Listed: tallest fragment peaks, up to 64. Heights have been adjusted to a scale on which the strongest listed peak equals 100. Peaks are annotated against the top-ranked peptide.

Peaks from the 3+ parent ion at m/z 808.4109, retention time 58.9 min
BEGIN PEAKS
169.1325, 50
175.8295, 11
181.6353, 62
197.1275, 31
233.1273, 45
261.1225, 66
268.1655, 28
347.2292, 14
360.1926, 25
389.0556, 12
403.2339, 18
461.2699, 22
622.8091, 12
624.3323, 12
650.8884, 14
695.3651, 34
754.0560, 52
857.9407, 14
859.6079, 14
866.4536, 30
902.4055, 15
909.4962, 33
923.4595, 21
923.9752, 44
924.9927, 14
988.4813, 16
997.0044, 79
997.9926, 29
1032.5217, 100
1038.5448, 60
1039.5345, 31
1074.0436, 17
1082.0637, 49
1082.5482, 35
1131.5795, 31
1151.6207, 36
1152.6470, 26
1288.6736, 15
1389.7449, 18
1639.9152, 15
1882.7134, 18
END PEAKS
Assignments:
347.2292 → y3
461.2699 → y4
624.3323 → y5
695.3651 → y6
909.4962 → y8
1038.5448 → y9
1151.6207 → y10
1288.6736 → y11
1389.7449 → y12
923.4595 → y16++
997.0044 → y17++
1032.5217 → y18++
1082.0637 → y19++
754.0560 → y20+++
261.1225 → b2
360.1926 → b3
988.4813 → y17-NH3++
233.1273 → a2
169.1325 → internal-PV-CO
197.1275 → internal-PV
268.1655 → internal-PVA
Possible identities:
  YPVAFDNINTHIETLAYNSLK 99%
Chemical formula: C111H167N27O34 | Mass error: -2.5 ppm | Protein match: Transcription regulatory protein SNF2 (SNF2, P22082) | Order not fixed by the main ion series: D6-N9, T14-L15, S19-K21

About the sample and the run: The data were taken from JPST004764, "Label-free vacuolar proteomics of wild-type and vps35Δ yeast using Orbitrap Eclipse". The specimen is from Saccharomyces cerevisiae. Sample details: strain: BY4741; material: isolated vacuoles; genotype: vps35 deletion; time: stationary phase. The proteins were cleaved with trypsin. Recorded with HCD fragmentation (instrument: Orbitrap Eclipse).